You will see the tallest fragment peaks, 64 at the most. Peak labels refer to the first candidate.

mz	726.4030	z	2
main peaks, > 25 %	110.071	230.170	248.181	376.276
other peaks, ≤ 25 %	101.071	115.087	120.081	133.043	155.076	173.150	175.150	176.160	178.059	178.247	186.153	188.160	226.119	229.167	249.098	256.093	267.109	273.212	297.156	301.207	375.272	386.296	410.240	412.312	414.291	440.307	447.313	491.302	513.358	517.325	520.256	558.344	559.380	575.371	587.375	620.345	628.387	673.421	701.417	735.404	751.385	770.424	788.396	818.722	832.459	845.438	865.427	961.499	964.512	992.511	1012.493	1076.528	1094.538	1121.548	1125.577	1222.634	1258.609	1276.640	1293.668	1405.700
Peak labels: 376.276: y1 +K[+229.1629], 491.302: y2 +D, 620.345: y3 +E, 751.385: y4 +M, 865.427: y5 +N, 1012.493: y6 +F, 1125.577: y7 +L, 440.307: b2 +[+229.1629]-PL, 587.375: b3 +F, 701.417: b4 +N, 832.459: b5 +M, 961.499: b6 +E, 1076.528: b7 +D, 412.312: a2, 559.380: a3, 673.421: a4, 120.081: Imm-F, 230.170: tag ion
Proposed peptide: [+229.1629]-PLFNMEDK[+229.1629]
How sure: almost certain, 99%
Precursor mass error: +1.3 ppm
Backbone bonds with an ion: 7 of 7
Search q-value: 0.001
Source protein: Bleomycin hydrolase (BLMH, Q13867)
Location: 260-267
Taxon: Homo sapiens
Neutral mass: 1450.791 Da
Residues whose order the peaks leave open: none

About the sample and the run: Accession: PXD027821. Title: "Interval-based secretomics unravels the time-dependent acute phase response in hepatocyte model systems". The biological source of the sample is Homo sapiens. Sample details: material: secretome (cell culture supernatant). Peptides were produced with trypsin as the protease. Spectra were acquired on Q Exactive.